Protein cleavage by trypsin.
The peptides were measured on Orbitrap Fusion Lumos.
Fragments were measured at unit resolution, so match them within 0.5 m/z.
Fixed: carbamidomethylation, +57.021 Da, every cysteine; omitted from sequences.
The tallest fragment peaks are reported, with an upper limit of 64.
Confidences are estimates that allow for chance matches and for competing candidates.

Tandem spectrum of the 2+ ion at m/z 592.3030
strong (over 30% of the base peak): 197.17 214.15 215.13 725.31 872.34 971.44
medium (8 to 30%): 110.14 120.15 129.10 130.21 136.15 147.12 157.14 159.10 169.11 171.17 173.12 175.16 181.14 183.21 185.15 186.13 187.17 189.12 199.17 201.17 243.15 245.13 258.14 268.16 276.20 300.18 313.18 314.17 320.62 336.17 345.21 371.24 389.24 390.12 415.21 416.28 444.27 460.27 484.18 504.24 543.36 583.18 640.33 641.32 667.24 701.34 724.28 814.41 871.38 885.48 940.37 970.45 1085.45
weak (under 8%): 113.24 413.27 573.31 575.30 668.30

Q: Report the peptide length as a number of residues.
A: 10 residues.

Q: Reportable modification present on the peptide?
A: No modification to report.

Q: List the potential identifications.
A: VNVFGYDLEK
Conf.: confident, 99%

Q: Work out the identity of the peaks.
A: {"147.12": "y1", "276.20": "y2", "389.24": "y3", "504.24": "y4", "667.24": "y5", "724.28": "y6", "871.38": "y7", "970.45": "y8", "214.15": "b2", "313.18": "b3", "460.27": "b4", "129.10": "y1-H2O", "258.14": "y2-H2O", "371.24": "y3-H2O", "197.17": "b2-NH3", "186.13": "a2", "583.18": "p-H2O²⁺", "120.15": "imm F", "136.15": "imm Y"}

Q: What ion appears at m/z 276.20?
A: Identity of m/z 276.20: y2 - the last 2 residues (EK), charge 1+.